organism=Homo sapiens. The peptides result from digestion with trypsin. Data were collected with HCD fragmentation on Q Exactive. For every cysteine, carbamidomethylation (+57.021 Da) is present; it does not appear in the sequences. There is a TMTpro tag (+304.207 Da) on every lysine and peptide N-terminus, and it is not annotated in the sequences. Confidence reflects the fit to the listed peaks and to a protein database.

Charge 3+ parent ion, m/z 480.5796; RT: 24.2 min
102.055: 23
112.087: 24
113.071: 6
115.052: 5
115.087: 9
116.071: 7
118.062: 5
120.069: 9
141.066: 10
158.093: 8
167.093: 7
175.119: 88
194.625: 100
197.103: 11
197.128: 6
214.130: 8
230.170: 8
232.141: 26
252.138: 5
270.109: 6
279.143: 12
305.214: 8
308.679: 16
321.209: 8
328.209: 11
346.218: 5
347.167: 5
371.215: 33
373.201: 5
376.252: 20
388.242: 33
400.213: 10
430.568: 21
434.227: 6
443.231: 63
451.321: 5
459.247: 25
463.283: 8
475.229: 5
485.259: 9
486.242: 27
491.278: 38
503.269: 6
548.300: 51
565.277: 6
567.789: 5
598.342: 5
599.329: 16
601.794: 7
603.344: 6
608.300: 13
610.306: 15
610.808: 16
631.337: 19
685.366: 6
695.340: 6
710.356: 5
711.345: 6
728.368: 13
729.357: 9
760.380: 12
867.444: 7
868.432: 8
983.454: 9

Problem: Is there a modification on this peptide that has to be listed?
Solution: Yes. The peptide carries the following: deamidation on N2 and oxidation on M4.

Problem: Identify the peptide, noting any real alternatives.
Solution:
#1 AN[Deamidated]GM[Oxidation]ELDGRR (prob. 99%)

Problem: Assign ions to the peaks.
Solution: 102.055 [imm. E], 112.087 [imm. R-NH3], 158.093 [y1-NH3], 175.119 [y1], 194.625 [y3++], 214.130 [int(GR)], 252.138 [y4++], 305.214 [whole tag], 308.679 [y5++], 371.215 [y3-NH3], 373.201 [y6++], 376.252 [b1], 388.242 [y3], 443.231 [y8-CH4SO++], 459.247 [precursor-CH4SO+++], 463.283 [a2], 475.229 [y8++], 485.259 [y4-H2O], 486.242 [y4-NH3], 491.278 [b2], 503.269 [y4], 548.300 [b3], 598.342 [y5-H2O], 599.329 [y5-NH3], 631.337 [b4-CH4SO], 695.340 [b4], 728.368 [y6-NH3], 760.380 [b5-CH4SO]

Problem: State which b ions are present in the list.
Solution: b1, b2, b3 and b4.

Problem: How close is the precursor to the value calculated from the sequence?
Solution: theoretical_mz=480.5792; error=+0.7 ppm.

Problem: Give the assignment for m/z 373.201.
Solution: Peak m/z 373.201 -> y6++: the last 6 residues (ELDGRR), charge 2+.

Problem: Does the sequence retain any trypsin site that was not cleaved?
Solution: The peptide has 1, after R9.